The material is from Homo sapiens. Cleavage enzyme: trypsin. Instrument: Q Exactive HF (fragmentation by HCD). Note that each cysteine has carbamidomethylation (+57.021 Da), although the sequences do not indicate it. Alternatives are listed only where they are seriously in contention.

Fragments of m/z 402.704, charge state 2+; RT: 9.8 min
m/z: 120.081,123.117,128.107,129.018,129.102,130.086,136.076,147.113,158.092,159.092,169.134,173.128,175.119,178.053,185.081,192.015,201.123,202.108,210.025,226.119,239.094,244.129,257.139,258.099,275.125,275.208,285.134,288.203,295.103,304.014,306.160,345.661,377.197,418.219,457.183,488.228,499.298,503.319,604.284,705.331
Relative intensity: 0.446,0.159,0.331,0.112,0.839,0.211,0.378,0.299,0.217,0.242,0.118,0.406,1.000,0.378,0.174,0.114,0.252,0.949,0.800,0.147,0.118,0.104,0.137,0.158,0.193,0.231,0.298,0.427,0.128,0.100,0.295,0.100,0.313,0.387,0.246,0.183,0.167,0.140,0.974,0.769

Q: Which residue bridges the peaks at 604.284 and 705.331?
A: It works out to 101.047, which fits threonine (T) (residue mass 101.048).

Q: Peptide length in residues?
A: 7 residues in total.

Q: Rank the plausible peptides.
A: VTGEWGR
How sure: 90%

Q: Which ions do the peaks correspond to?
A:
175.12: y1
418.22: y3
604.28: y5
705.33: y6
201.12: b2
158.09: y1-NH3
173.13: a2
159.09: W immonium

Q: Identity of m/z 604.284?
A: m/z 604.284 is y5: the last 5 residues (GEWGR), charge 1+.